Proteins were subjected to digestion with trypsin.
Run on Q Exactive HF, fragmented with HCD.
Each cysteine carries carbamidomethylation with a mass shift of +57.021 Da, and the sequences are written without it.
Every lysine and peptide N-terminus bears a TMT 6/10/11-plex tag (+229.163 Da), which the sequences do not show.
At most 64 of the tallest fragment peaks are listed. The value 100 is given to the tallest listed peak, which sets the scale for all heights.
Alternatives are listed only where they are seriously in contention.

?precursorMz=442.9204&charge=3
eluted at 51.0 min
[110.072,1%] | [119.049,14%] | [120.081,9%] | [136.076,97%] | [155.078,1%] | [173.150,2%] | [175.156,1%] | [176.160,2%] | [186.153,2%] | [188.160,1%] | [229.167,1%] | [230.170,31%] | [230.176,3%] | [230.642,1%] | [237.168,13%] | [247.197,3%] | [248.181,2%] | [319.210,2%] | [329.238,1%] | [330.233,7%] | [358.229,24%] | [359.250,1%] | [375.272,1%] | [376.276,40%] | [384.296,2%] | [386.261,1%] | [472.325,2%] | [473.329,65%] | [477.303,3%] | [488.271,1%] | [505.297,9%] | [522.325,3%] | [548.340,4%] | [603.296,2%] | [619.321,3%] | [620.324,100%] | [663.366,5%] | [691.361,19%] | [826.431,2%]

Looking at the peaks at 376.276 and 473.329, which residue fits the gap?
Gap: 97.053 | Match: proline (P) | Residue mass: 97.053

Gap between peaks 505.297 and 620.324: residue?
That is a gap of 115.027, so it matches aspartate (D) (residue mass 115.027).

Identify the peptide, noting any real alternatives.
QFDAYPK
Assignment confidence: 0.99

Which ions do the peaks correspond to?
{"620.324": "b3", "136.076": "immonium Y", "473.329": "y2", "376.276": "y1", "230.170": "whole tag", "358.229": "b1", "691.361": "b4", "237.168": "y2^2", "120.081": "immonium F", "505.297": "b2", "330.233": "a1", "663.366": "a4", "477.303": "a2", "603.296": "b3-NH3", "359.250": "y1-NH3", "488.271": "b2-NH3"}

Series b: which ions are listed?
b1, b2, b3 and b4.

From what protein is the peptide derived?
Endoplasmic reticulum-Golgi intermediate compartment protein 3 (ERGIC3, Q9Y282), residues 9 to 15.